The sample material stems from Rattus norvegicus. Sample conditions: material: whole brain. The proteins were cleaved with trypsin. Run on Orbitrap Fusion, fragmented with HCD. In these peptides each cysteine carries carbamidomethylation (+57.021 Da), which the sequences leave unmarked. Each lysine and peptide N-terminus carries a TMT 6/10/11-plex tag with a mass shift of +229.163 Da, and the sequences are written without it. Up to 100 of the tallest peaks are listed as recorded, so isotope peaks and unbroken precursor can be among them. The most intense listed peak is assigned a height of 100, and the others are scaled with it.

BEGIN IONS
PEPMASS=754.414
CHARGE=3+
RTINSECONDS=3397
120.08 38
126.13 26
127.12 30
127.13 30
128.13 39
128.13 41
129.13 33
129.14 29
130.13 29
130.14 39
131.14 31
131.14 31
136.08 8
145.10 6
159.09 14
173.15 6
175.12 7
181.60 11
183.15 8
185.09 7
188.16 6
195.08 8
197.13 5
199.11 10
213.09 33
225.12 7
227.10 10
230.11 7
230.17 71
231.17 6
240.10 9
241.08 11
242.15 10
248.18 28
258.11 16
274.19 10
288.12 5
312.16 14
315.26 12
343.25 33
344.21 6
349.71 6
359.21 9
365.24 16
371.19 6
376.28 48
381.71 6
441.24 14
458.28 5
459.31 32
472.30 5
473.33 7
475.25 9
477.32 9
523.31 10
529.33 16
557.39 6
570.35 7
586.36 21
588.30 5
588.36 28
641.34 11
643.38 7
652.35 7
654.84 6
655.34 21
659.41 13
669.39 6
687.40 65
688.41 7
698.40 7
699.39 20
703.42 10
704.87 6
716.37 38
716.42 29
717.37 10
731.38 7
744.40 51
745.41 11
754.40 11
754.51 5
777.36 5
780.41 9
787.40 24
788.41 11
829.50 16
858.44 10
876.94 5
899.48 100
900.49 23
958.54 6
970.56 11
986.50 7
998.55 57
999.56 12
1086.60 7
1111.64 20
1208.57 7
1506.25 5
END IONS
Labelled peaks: 376.28 (y1), 523.31 (y2), 652.35 (y3), 780.41 (y4), 343.25 (b1), 529.33 (b2), 586.36 (b3), 687.40 (b4), 899.48 (b6), 998.55 (b7), 1111.64 (b8), 459.31 (y2-CH4SO), 588.36 (y3-CH4SO), 716.42 (y4-CH4SO), 381.71 (y4-H2O++), 829.50 (y5-CH4SO), 958.54 (y6-CH4SO), 1086.60 (y7-CH4SO), 858.44 (y13-NH3++), 669.39 (b4-H2O), 315.26 (a1), 659.41 (a4), 970.56 (a7), 312.16 (int(PDV)), 371.19 (int(IQE)), 159.09 (immonium W), 230.17 (intact tag), 126.13 (reporter ion), 127.12 (reporter ion), 127.13 (reporter ion), 128.13 (reporter ion), 128.13 (reporter ion), 129.13 (reporter ion), 129.14 (reporter ion), 130.13 (reporter ion), 130.14 (reporter ion), 131.14 (reporter ion), 131.14 (reporter ion), 231.17 (intact tag iso1), 688.41 (b4 iso1), 900.49 (b6 iso1), 999.56 (b7 iso1)
Putative peptide: LWGTPDVIQEIQEM(ox)K, 99%
Modified residues: oxidation on M14 | Matched intensity: 62% | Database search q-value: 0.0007 | Protein match: Solute carrier family 2, facilitated glucose transporter member 3 (Slc2a3, Q07647) | Protein's organism: Rattus norvegicus | Precursor neutral mass: 2260.220 Da | Residues the ladder does not order: P5-D6, Q9-I11